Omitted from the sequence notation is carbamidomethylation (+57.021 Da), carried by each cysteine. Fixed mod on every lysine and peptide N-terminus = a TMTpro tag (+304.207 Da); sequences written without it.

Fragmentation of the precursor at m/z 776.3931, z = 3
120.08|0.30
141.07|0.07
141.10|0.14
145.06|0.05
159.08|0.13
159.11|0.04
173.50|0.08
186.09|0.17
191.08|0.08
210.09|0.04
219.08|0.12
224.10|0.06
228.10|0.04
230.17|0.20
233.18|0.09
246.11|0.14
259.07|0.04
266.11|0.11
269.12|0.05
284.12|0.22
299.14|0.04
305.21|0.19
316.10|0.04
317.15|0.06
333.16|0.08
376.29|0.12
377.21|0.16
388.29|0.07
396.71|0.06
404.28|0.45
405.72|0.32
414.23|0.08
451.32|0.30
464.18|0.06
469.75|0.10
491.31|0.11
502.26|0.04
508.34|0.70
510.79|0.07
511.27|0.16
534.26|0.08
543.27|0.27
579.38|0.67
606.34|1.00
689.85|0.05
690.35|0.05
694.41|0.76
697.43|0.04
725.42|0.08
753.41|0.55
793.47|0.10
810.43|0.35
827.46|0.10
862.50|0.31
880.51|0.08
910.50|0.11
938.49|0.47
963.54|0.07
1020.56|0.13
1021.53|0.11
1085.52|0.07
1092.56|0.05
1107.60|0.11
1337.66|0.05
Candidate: VSDFGQM(ox)ASGM(ox)SVDAGK
Conf.: very likely
Next best: nothing close
PTMs: oxidation on M7 and oxidation on M11; Elemental formula: C85[13C]14H161N21[15N]4O34S2; Explained intensity: 72%; Backbone bonds with an ion: 13 of 16; Protein: Microtubule-associated protein 2 (Map2, P15146); Location: 1057-1073; Organism: Rattus norvegicus; Residues the ladder does not order: A8-M11
Labelled peaks: 120.08 imm F, 141.07 int(AS-H2O), 145.06 int(SG), 159.08 int(AS), 186.09 int(GQ), 191.08 int(M(ox)A-CO), 219.08 int(M(ox)A), 305.21 whole tag, 333.16 int(FGQ), 376.29 a1, 404.28 b1, 451.32 y1, 491.31 b2, 508.34 y2, 579.38 y3, 606.34 b3, 694.41 y4, 725.42 a4, 753.41 b4, 793.47 y5, 810.43 b5, 862.50 y6-H2O, 880.51 y6, 910.50 a6, 938.49 b6, 963.54 y7-CH4SO, 1020.56 y8-CH4SO, 1021.53 b7-CH4SO, 1085.52 b7, 1092.56 b8-CH4SO, 1107.60 y9-CH4SO

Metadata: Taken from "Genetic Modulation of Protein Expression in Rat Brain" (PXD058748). Source species: Rattus norvegicus. Recorded for this sample: material: whole brain. The peptides come from proteins digested with trypsin. Instrument: Orbitrap Fusion (fragmentation by HCD).